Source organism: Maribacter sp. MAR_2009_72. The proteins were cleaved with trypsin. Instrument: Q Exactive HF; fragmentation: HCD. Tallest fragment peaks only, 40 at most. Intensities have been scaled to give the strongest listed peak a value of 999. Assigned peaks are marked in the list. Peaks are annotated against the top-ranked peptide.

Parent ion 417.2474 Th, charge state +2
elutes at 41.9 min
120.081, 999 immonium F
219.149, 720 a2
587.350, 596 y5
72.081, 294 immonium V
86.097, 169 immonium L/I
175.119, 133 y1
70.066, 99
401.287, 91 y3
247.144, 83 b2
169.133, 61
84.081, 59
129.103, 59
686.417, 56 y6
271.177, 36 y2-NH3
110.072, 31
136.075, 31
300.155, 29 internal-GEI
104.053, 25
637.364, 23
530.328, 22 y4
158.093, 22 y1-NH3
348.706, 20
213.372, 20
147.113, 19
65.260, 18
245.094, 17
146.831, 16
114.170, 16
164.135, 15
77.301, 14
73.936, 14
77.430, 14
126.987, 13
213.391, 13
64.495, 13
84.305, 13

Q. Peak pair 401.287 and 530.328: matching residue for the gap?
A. Delta = 129.041; match: glutamate (E) (residue mass 129.043).

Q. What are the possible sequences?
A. FVGEILR
Estimated confidence: high

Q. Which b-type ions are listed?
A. b2.

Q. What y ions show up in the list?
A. y1, y3, y4, y5 and y6.